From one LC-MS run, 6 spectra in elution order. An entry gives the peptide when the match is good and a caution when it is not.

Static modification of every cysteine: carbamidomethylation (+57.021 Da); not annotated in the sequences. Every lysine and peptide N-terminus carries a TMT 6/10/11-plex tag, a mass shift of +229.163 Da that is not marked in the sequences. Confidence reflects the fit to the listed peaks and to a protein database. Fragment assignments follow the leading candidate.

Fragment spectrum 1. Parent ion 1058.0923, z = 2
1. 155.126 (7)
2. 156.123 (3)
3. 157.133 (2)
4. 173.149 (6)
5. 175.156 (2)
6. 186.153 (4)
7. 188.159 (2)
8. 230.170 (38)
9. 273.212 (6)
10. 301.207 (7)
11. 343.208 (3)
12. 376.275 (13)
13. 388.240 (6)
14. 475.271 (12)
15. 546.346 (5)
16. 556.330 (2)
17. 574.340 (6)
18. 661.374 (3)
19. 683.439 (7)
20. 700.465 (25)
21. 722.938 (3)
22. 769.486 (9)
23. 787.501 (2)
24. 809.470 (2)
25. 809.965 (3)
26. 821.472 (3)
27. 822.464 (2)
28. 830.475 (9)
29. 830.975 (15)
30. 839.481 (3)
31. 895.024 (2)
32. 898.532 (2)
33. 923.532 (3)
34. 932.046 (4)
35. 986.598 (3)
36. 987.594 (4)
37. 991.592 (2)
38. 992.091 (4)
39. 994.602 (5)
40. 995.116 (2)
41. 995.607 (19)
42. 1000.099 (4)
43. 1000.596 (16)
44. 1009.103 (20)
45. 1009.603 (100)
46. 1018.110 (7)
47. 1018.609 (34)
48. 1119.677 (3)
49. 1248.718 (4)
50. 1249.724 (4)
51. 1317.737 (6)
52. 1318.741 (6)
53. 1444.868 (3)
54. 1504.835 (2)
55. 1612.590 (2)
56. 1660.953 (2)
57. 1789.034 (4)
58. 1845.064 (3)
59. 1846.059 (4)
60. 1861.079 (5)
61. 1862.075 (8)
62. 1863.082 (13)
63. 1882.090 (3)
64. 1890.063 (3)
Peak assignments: {"y1": 376.275, "y4": 700.465, "b1": 301.207, "b2": 388.240, "b3": 475.271, "b4": 574.340, "b5": 661.374, "b7": 1119.677, "b8": 1248.718, "y4-NH3": 683.439, "y5-H3PO4": 769.486, "y6-H3PO4": 898.532, "b4-H2O": 556.330, "b9-H3PO4": 1317.737, "b12-H3PO4^2": 821.472, "a1": 273.212, "a4": 546.346, "p-H3PO4^2": 1009.103, "intact tag": 230.170, "b8 isotope": 1249.724, "b9-H3PO4 isotope": 1318.741}
Peptide candidates:
- ASSVSTKES[Phospho]PARK (prob. 99%)
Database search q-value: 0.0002
Precursor neutral mass: 2114.170 Da
Stretches of unproven order: T6-K7, P10-R12

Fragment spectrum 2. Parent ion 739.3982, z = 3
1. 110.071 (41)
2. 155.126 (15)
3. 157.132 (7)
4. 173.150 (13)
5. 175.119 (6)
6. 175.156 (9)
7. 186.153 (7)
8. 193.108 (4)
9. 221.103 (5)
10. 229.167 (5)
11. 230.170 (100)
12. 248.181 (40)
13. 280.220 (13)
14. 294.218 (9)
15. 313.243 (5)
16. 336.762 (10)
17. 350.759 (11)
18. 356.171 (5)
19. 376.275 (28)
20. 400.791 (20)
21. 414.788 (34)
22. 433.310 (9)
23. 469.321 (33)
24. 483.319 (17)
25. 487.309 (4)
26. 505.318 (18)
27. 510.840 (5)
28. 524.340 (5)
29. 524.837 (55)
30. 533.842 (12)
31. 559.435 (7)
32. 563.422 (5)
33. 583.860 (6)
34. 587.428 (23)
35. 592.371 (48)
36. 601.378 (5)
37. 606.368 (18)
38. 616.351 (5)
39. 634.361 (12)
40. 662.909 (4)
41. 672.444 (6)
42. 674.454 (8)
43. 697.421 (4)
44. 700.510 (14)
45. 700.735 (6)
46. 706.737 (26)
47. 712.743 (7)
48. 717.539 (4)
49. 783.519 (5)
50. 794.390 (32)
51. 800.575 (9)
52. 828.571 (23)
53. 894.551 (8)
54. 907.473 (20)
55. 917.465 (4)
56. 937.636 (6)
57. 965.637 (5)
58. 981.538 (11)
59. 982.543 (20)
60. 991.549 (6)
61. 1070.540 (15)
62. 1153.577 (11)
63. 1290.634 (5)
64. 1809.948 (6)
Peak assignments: {"y1": 376.275, "y2": 505.318, "y3": 634.361, "y4": 794.390, "y5": 907.473, "y6": 1070.540, "b1": 587.428, "b1^2": 294.218, "b2": 700.510, "b2^2": 350.759, "b3": 828.571, "b3^2": 414.788, "b4": 965.637, "b4^2": 483.319, "y2-H2O": 487.309, "y3-H2O": 616.351, "y7-H3PO4": 1153.577, "y8-H3PO4": 1290.634, "b5-H3PO4^2": 524.837, "b6-H3PO4^2": 606.368, "b7-H3PO4^2": 662.909, "a1": 559.435, "a3": 800.575, "a4": 937.636, "p-H3PO4^3": 706.737, "imm(H)": 110.071, "intact tag": 230.170}
Peptide candidates:
- KLQHT[Phospho]YLCEEK (prob. 99%)
Precursor neutral mass: 2215.173 Da
Stretches of unproven order: none

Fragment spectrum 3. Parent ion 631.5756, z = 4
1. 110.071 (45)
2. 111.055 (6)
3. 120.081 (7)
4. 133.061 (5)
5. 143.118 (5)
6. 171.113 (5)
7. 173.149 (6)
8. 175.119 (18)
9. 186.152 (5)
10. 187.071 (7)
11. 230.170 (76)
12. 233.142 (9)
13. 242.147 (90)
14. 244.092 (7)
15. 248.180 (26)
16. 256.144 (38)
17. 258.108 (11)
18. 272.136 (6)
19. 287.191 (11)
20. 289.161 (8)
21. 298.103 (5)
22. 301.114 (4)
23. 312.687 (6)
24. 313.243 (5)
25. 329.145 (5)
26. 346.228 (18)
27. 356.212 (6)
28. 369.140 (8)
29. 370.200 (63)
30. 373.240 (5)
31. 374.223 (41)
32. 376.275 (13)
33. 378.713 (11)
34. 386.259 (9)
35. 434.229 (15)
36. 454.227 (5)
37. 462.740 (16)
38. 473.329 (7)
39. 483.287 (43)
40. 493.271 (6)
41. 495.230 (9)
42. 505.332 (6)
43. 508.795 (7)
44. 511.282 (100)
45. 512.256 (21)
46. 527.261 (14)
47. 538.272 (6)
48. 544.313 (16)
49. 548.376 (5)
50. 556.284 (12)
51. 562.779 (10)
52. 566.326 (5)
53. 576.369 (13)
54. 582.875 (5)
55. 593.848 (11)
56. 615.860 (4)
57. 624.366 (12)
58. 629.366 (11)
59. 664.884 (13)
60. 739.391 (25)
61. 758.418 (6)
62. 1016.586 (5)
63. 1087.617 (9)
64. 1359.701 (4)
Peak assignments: {"y1": 175.119, "y2": 289.161, "y17^4": 538.272, "b1": 287.191, "b2": 374.223, "b3": 511.282, "b3^2": 256.144, "b4": 624.366, "b4^2": 312.687, "b5": 739.391, "b5^2": 370.200, "b6^2": 434.229, "b7^2": 462.740, "b8^2": 527.261, "b9^2": 562.779, "y2-NH3": 272.136, "y5-H3PO4": 556.284, "y8-H3PO4^2": 566.326, "y9-H3PO4^2": 615.860, "b2-H2O": 356.212, "b3-H2O": 493.271, "b7-NH3^2": 454.227, "a2": 346.228, "a3": 483.287, "int. AV-CO": 143.118, "int. AV": 171.113, "int. GE": 187.071, "int. AAV": 242.147, "int. DQ": 244.092, "int. GEA": 258.108, "int. DQG": 301.114, "int. GEAA": 329.145, "int. FK": 505.332, "int. AFK": 576.369, "imm(H)": 110.071, "imm(F)": 120.081, "intact tag": 230.170}
Peptide candidates:
- GSHLDQGEAAVAFKPTS[Phospho]NR (prob. 65%)
- GSHLDQGEAAVAFKPT[Phospho]SNR (prob. 35%)
Precursor neutral mass: 2522.273 Da

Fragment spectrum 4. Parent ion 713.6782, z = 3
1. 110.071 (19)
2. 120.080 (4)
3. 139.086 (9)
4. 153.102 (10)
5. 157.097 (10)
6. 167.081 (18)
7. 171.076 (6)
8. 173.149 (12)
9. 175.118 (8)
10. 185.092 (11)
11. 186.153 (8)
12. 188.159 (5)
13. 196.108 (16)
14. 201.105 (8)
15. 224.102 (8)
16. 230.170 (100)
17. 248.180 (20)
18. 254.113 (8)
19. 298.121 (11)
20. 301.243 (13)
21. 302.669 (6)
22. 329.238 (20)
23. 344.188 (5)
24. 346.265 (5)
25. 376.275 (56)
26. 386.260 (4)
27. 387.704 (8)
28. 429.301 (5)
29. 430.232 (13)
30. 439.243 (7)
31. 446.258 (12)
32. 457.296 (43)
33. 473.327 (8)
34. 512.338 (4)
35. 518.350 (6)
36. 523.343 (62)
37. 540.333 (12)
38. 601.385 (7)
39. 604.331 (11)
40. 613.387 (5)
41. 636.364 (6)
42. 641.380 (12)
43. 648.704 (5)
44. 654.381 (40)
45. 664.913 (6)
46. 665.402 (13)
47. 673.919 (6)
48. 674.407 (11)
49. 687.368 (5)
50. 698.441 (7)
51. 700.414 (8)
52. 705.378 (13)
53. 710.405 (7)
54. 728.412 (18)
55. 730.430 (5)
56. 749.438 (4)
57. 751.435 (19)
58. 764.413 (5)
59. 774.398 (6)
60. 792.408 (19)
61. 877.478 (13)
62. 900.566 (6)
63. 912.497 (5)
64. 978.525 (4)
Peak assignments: {"y1": 376.275, "y2": 523.343, "y3": 654.381, "y4": 751.435, "b1": 329.238, "b2": 457.296, "b3": 604.331, "b4": 705.378, "b5": 792.408, "y6-H3PO4": 877.478, "y6-H3PO4^2": 439.243, "y7-H3PO4": 978.525, "b3-CH4SO": 540.333, "b4-CH4SO": 641.380, "b4-H2O": 687.368, "b5-CH4SO": 728.412, "b5-H2O": 774.398, "b7-CH4SO": 912.497, "a1": 301.243, "a2": 429.301, "a5": 764.413, "int. SP-CO": 157.097, "int. SP-H2O": 167.081, "int. SP": 185.092, "imm(F)": 120.080, "intact tag": 230.170}
Peptide candidates:
- VQM[Oxidation]TSPSSTGS[Phospho]PMFK (prob. 95%)
Precursor neutral mass: 2138.013 Da
Stretches of unproven order: P6-S11

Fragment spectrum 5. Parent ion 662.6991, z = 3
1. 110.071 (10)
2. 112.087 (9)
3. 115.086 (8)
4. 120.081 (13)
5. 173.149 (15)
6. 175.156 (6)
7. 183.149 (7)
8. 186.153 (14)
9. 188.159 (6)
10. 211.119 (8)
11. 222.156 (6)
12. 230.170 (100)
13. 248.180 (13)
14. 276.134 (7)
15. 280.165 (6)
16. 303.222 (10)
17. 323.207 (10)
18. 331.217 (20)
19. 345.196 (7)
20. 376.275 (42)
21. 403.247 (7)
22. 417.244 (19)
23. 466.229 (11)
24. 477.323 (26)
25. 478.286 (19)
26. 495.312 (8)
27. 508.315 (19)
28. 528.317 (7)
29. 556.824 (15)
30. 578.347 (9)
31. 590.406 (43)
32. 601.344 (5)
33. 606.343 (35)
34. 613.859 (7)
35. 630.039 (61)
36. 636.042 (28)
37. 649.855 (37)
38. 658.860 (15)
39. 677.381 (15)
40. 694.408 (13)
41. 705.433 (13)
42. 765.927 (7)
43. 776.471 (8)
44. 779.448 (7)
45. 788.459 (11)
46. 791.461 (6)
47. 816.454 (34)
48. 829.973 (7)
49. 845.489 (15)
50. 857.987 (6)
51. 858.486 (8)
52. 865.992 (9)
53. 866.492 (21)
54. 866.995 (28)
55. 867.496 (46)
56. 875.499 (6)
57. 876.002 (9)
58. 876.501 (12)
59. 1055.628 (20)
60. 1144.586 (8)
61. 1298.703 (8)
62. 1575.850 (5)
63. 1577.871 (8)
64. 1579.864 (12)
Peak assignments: {"y1": 376.275, "y2": 477.323, "y3": 590.406, "y4": 705.433, "y5": 776.471, "b1": 331.217, "b2": 478.286, "b3": 606.343, "b4": 677.381, "b5^2": 417.244, "y6-H3PO4": 845.489, "y8-H3PO4": 1055.628, "y8-H3PO4^2": 528.317, "y12-H3PO4^2": 779.448, "b5-NH3": 816.454, "b8-H3PO4^2": 556.824, "b10-H3PO4": 1298.703, "b10-H3PO4^2": 649.855, "a1": 303.222, "a3": 578.347, "p-H3PO4^3": 630.039, "int. FQ": 276.134, "imm(R-NH3)": 112.087, "imm(F)": 120.081, "intact tag": 230.170}
Peptide candidates:
- TFQARPLS[Phospho]ADLTK (prob. 99%)
Precursor neutral mass: 1985.075 Da
Stretches of unproven order: P6-S8

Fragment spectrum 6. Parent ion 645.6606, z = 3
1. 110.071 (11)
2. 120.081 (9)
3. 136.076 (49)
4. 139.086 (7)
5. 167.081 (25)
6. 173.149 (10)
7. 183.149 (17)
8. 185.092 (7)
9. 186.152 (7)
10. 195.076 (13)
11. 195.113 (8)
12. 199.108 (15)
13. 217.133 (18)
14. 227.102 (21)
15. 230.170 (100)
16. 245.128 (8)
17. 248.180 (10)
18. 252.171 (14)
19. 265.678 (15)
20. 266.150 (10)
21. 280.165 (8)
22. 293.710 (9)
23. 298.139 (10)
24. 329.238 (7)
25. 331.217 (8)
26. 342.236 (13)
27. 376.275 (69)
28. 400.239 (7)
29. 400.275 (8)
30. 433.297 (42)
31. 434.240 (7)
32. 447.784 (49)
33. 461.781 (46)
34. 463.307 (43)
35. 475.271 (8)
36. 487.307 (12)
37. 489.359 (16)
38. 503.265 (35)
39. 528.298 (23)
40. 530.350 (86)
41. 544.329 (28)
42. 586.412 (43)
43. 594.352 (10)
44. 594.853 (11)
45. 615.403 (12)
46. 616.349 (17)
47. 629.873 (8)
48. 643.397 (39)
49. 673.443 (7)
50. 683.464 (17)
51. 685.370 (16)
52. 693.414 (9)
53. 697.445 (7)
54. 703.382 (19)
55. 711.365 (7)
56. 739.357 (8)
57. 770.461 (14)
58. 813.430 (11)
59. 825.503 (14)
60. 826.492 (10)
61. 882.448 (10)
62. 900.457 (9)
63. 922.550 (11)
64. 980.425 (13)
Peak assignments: {"y1": 376.275, "y2": 433.297, "y3": 530.350, "y3^2": 265.678, "y4": 693.414, "b1": 331.217, "b4": 739.357, "b2-H3PO4": 400.239, "b3-H3PO4": 528.298, "b6-H3PO4": 813.430, "b7-H3PO4": 900.457, "b7-H2O": 980.425, "a4": 711.365, "imm(F)": 120.081, "imm(Y)": 136.076, "intact tag": 230.170}
Peptide candidates:
- TS[Phospho]QLGDSPFYPGK (prob. 98%)
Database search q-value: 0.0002
Precursor neutral mass: 1933.960 Da
Stretches of unproven order: S2-L4, G5-F9

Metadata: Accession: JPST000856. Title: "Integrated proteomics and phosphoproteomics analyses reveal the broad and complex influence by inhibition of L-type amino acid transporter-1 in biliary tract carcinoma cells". The sample material stems from Homo sapiens. Four biliary tract cancer cell lines were treated with the LAT1-specific inhibitor JPH203 to examine changes in protein expression and phosphorylation signalling. Treated and control samples of each cell line were labelled with tandem mass tags and analysed as whole proteome and as IMAC-enriched phosphoproteome, each labelled set split into several fractions. The protease here was trypsin. Run on Q Exactive.